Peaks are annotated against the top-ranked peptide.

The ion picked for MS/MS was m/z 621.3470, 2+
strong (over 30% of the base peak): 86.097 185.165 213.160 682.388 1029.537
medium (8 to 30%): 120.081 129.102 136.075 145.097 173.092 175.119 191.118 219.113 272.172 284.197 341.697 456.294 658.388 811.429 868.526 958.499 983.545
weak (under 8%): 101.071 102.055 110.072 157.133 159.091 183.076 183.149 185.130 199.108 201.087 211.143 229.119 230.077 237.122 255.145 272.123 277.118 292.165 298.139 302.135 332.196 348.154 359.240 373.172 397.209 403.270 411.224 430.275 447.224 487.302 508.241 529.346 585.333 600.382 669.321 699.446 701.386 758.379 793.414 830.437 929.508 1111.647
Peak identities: 86.097 is immonium L/I | 102.055 is immonium E | 120.081 is immonium F | 157.133 is int. IA-CO | 173.092 is int. EA-CO | 175.119 is y1+ | 183.076 is int. EA-H2O | 183.149 is int. IP-CO | 185.130 is int. IA | 185.165 is a2+ | 191.118 is int. AF-CO | 201.087 is int. EA | 211.143 is int. IP | 213.160 is b2+ | 219.113 is int. AF | 255.145 is y2-NH3+ | 272.172 is y2+ | 277.118 is int. FE | 284.197 is b3+ | 298.139 is int. PEA | 332.196 is int. IAF | 341.697 is y6++ | 348.154 is int. AFE | 397.209 is y7-H2O++ | 411.224 is int. PEAI | 456.294 is y4+ | 585.333 is y5+ | 682.388 is y6+ | 793.414 is y7-H2O+ | 811.429 is y7+ | 958.499 is y8+ | 1029.537 is y9+
Matches:
  VIAFEPEAIPR [0.99]
Modified residues: none
Molecular formula: C58H92N14O16
Calculated monoisotopic mass: 1240.6816 Da
Share of listed intensity explained: 77%
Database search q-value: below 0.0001
Protein match: Methyltransferase (CCNA_01056, A0A0H3C6D5)
Species: Caulobacter vibrioides
Observed mass: 1240.679 Da
Residues whose order the peaks leave open: V1-I2, A8-I9

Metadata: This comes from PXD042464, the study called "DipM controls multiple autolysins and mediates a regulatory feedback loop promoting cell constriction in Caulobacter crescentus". Taxon: Caulobacter vibrioides. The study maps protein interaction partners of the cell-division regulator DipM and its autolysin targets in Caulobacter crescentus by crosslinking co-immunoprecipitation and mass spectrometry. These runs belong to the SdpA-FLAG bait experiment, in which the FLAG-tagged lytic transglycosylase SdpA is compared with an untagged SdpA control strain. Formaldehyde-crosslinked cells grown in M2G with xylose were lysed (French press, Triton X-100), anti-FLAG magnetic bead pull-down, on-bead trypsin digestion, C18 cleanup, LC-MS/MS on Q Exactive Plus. The sample: strain: NA1000 derivative; material: cells; extract: anti-FLAG co-immunoprecipitation after formaldehyde crosslinking. The peptides result from digestion with trypsin. The spectra come from Q Exactive Plus, and fragmentation was by HCD.